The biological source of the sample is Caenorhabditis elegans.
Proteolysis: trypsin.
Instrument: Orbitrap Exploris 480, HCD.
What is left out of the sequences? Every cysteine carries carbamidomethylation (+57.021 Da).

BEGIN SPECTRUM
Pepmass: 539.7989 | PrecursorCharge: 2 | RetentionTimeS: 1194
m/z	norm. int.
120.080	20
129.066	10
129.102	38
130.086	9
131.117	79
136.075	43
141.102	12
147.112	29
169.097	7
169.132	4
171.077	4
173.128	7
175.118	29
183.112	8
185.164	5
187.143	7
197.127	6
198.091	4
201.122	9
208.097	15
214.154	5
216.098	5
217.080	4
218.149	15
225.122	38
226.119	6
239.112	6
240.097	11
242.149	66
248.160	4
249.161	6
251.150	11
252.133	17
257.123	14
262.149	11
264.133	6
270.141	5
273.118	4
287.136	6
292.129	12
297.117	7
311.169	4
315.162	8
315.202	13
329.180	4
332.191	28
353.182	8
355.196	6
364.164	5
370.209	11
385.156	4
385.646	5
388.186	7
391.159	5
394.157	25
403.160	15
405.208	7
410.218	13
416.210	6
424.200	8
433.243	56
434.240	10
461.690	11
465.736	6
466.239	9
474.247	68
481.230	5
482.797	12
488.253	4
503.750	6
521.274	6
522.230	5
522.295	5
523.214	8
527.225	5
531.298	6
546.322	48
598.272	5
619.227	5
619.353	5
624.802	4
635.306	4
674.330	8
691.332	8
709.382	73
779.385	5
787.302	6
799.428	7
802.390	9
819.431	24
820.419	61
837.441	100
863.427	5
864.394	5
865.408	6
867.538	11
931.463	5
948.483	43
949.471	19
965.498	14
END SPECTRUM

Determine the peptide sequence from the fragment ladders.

A neutral mass of 1077.583 Da follows from the precursor at m/z 539.7989 with charge 2+.

In the y series, reading runs from the C-terminus and begins at water plus a proton (19.018):
y1 147.112: +128.094 = K
y2 218.149: +71.037 = A
y3 332.191: +114.042 = N
y4 433.243: +101.052 = T
y5 546.322: +113.079 = L/I
y6 709.382: +163.060 = Y
y7 837.441: +128.059 = Q
y8 965.498: +128.057 = Q
The whole peptide (MH+) lies 113.09 above the last y ion, matching L/I

b-ion series, N-terminus onward, starting at 1.007 (a proton):
b2 242.149: +241.142 = a mass that would fit L/I + Q
b3 370.209: +128.060 = Q

With a calculated mass of 1077.582 Da, IQQYLTNAK is the matched peptide. Caveat: nothing in these steps tells L from I.

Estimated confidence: very high, 99%
What each peak is: y1-H2O+ 129.102, y1-NH3+ 130.086, Imm-Y 136.075, y1+ 147.112, y2-NH3+ 201.122, a2+ 214.154, internal TN 216.098, y2+ 218.149, b2-NH3+ 225.122, b2+ 242.149, internal QQ 257.123, internal QY-CO 264.133, internal TNA 287.136, internal QY 292.129, internal LTN-H2O 311.169, y3-NH3+ 315.162, internal LTN 329.180, y3+ 332.191, b3-NH3+ 353.182, y6++ 355.196, b3+ 370.209, internal QYL 405.208, y7-H2O++ 410.218, y4-NH3+ 416.210, y4+ 433.243, y8-H2O++ 474.247, y5+ 546.322, y6+ 709.382, y7-H2O+ 819.431, y7-NH3+ 820.419, y7+ 837.441, y8-NH3+ 948.483, y8+ 965.498